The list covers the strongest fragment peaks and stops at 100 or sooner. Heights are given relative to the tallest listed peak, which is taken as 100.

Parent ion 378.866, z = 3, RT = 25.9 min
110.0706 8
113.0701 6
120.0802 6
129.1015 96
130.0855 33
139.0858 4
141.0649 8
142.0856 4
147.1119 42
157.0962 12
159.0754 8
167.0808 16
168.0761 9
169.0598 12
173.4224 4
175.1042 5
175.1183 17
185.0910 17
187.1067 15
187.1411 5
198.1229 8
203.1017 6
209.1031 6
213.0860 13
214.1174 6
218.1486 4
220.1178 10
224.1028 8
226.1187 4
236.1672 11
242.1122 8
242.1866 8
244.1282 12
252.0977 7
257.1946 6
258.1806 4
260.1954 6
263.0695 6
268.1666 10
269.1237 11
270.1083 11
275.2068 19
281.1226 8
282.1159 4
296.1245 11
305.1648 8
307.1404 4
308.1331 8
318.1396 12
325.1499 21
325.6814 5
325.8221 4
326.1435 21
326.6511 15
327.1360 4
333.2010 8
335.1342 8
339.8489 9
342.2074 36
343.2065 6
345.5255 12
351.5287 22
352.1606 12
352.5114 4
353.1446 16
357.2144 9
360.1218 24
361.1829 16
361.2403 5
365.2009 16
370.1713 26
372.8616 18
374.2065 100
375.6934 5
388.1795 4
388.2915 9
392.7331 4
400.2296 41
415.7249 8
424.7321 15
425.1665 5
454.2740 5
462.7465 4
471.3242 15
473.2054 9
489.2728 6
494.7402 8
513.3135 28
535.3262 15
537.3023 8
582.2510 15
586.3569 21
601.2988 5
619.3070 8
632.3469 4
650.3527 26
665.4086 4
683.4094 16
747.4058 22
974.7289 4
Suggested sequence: QGTTPDM(ox)IKK (prob. 99%)
Mods: oxidation on M7 | Formula: C47H83N13O17S | Intensity explained: 53% | Cleavages seen: 7 of 9 | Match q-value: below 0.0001 | Neutral mass: 1133.576 Da | Residues whose order the peaks leave open: Q1-T3
Marked peaks: 129.1015 -> y1-H2O, 130.0855 -> y1-NH3, 147.1119 -> y1, 168.0761 -> b2-H2O, 169.0598 -> b2-NH3, 236.1672 -> y4-CH4SO^2+, 257.1946 -> y2-H2O, 258.1806 -> y2-NH3, 268.1666 -> y4^2+, 269.1237 -> b3-H2O, 270.1083 -> b3-NH3, 275.2068 -> y2, 325.6814 -> y5^2+, 342.2074 -> y6-CH4SO^2+, 360.1218 -> PDM(ox) internal, 365.2009 -> y6-H2O^2+, 370.1713 -> b4-H2O, 372.8616 -> parent-H2O^3+, 374.2065 -> y6^2+, 388.1795 -> b4, 388.2915 -> y3, 392.7331 -> y7-CH4SO^2+, 415.7249 -> y7-H2O^2+, 424.7321 -> y7^2+, 471.3242 -> y4-CH4SO, 473.2054 -> PDM(ox)I internal, 494.7402 -> b9^2+, 535.3262 -> y4, 582.2510 -> b6-H2O, 586.3569 -> y5-CH4SO, 601.2988 -> PDM(ox)IK internal, 632.3469 -> y5-H2O, 650.3527 -> y5, 683.4094 -> y6-CH4SO, 747.4058 -> y6

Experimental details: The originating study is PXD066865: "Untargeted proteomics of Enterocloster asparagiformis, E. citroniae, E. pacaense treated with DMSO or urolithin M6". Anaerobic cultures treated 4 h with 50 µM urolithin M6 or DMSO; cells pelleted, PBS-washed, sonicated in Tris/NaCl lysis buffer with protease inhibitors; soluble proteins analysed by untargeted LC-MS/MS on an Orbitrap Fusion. Proteolytic enzyme: trypsin. Instrument for these spectra: Orbitrap Fusion.